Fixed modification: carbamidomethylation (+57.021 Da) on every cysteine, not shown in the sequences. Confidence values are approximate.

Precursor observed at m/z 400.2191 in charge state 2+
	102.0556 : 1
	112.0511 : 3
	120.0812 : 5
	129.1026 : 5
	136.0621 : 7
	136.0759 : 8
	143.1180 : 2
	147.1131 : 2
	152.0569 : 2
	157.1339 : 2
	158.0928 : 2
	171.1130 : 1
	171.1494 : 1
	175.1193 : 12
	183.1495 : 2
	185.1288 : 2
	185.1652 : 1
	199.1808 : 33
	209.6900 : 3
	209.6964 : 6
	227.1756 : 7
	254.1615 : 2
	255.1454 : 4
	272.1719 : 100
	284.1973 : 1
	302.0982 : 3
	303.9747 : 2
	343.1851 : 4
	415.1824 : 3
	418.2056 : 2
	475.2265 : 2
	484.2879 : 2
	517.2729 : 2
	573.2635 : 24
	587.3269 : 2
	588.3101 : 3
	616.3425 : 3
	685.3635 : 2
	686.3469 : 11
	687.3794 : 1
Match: ILGEDPR
Est. probability: 0.98
Mods: none
Chemical formula: C34H58N10O12
Calculated monoisotopic mass: 798.4236 Da
Error: +0.1 ppm
Cleavages seen: 5 of 6
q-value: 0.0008
Source protein: Putative E3 ubiquitin-protein ligase UNKL (Unkl, Q5FWH2)
Protein's organism: Mus musculus
Order not fixed by the main ion series: E4-D5
What each peak is: 175.1193 = y1; 272.1719 = y2; 573.2635 = y5; 686.3469 = y6; 227.1756 = b2; 284.1973 = b3; 158.0928 = y1-NH3; 254.1615 = y2-H2O; 255.1454 = y2-NH3; 199.1808 = a2; 143.1180 = internal-LG-CO; 171.1130 = internal-LG; 302.0982 = internal-GED; 415.1824 = internal-LGED; 102.0556 = E immonium

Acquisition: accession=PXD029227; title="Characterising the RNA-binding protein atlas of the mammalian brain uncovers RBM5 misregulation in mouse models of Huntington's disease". The sample comes from Mus musculus. The study develops brain-pCLAP, a UV cross-linking and oligo(dT) pull-down workflow that identifies RNA-binding proteins and their RNA-binding regions in mouse brain. In these runs, one hemisphere of each wild-type mouse brain was UV cross-linked and the other was left un-cross-linked as background control. Four mice were used. Conditions of this sample: material: brain hemisphere dissociated cells; genotype: wild type (R6/2 littermate); treatment: UV cross-linked (254 nm); extract: oligo(dT) pull-down of RNA-bound peptides; method: Q Exactive HF, C18 nanoLC, DDA. The digesting enzyme was trypsin. Fragmentation was done with HCD.